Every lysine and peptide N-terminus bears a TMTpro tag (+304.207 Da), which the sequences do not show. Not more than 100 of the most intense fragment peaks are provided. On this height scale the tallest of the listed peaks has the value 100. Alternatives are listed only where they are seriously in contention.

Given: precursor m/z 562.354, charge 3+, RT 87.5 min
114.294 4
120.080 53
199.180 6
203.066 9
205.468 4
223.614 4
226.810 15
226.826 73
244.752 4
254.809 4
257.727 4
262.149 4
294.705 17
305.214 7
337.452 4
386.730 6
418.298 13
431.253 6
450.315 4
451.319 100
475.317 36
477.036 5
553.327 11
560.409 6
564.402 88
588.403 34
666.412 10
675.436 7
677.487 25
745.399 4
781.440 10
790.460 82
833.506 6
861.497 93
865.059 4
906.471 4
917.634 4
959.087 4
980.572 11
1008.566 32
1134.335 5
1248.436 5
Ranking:
#1 LGLSDAFLIK (confident, 99%)
Modifications: only the fixed ones
Theoretical neutral mass: 1684.0420 Da
Neutral mass: 1684.040 Da
Residues the ladder does not order: none
Interpreted peaks: Imm-F = 120.080 | int. SD = 203.066 | intact tag = 305.214 | b(1) = 418.298 | y(1) = 451.319 | b(2) = 475.317 | a(3) = 560.409 | y(2) = 564.402 | b(3) = 588.403 | b(4) = 675.436 | y(3) = 677.487 | b(5) = 790.460 | a(6) = 833.506 | b(6) = 861.497 | a(7) = 980.572 | b(7) = 1008.566

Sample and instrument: Enzyme used for proteolysis: trypsin. The instrument used was Orbitrap Fusion Lumos.